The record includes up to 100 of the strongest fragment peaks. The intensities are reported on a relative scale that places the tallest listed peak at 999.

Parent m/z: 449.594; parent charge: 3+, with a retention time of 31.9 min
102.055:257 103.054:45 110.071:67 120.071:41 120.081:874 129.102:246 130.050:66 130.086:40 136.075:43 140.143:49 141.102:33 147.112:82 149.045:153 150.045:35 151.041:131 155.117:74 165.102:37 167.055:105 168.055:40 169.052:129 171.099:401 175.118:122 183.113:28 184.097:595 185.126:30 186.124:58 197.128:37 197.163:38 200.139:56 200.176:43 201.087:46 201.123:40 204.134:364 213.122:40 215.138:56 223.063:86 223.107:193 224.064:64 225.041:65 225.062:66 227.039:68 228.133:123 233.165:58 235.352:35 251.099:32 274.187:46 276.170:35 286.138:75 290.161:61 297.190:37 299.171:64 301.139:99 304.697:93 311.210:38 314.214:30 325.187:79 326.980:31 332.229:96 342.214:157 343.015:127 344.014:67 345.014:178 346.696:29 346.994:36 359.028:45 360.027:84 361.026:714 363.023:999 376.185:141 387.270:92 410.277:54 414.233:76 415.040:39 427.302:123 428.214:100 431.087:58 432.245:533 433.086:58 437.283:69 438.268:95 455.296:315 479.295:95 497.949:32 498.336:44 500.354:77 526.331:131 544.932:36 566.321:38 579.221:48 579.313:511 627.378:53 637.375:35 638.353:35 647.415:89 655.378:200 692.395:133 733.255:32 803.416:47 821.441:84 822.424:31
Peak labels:
| m/z | ion |
|---|---|
| 147.112 | y1 |
| 204.134 | y2 |
| 432.245 | y3 |
| 579.313 | y4 |
| 290.161 | y4++ |
| 692.395 | y5 |
| 346.696 | y5++ |
| 821.441 | y6 |
| 342.214 | b3 |
| 455.296 | b4 |
| 526.331 | b5 |
| 655.378 | b6 |
| 129.102 | y1-H2O |
| 130.086 | y1-NH3 |
| 186.124 | y2-H2O |
| 414.233 | y3-H2O |
| 803.416 | y6-H2O |
| 325.187 | b3-NH3 |
| 437.283 | b4-H2O |
| 438.268 | b4-NH3 |
| 637.375 | b6-H2O |
| 638.353 | b6-NH3 |
| 200.176 | a2 |
| 314.214 | a3 |
| 427.302 | a4 |
| 498.336 | a5 |
| 627.378 | a6 |
| 299.171 | int NLA |
| 428.214 | int NLAE |
| 102.055 | imm(E) |
| 120.081 | imm(F) |
Hits: {"KVNLAELFK(succ)GK": "99%"}
Modifications: succinylation on K9; Formula: C62H103N15O18; Monoisotopic mass: 1345.7606 Da; Intensity explained: 41%; Cleavages seen: 8 of 10; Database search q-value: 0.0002; Taxon: Mus musculus; Residues the ladder does not order: K1-N3

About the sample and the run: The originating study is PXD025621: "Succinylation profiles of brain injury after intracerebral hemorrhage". The sample under study is from Mus musculus. Recorded for this sample: strain: C57BL/6; material: brain tissue; treatment: sham (saline injection); time: 3 days after surgery; extract: succinyllysine-enriched peptides. Enzyme used for proteolysis: trypsin. Fragmentation: HCD; instrument: Q Exactive HF.